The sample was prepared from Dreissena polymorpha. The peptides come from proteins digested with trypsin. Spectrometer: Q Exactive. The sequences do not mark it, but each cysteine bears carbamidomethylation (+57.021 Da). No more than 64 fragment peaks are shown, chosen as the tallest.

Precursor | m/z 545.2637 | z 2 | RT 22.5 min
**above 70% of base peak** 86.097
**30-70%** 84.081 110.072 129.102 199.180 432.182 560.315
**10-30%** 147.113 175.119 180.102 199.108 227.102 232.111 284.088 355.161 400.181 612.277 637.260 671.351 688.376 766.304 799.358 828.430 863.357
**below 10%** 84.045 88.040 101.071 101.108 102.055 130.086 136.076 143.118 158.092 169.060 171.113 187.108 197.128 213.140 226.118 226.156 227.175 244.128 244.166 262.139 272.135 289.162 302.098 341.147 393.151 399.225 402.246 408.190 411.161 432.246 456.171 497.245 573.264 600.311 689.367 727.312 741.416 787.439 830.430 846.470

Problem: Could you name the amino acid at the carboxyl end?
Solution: That is lysine (K).

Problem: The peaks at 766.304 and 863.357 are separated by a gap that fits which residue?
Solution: The interval measures 97.053 and matches proline (P), residue mass 97.053.

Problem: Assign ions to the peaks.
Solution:
y1	147.113
y3	408.190
y5	637.260
y6	766.304
y7	863.357
y7(2+)	432.182
b2	227.175
y1-18	129.102
y1-17	130.086
y2-17	244.128
y5-64	573.264
y7-64	799.358
y7-64(2+)	400.181
a2	199.180
int(PEN)	341.147
int(PEND)	456.171
immonium E-18	84.045
immonium K-17	84.081
immonium L/I	86.097
immonium D	88.040
immonium K	101.108
immonium E	102.055

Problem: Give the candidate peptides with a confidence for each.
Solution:
1. LIPENDM[+15.9949]NK	98%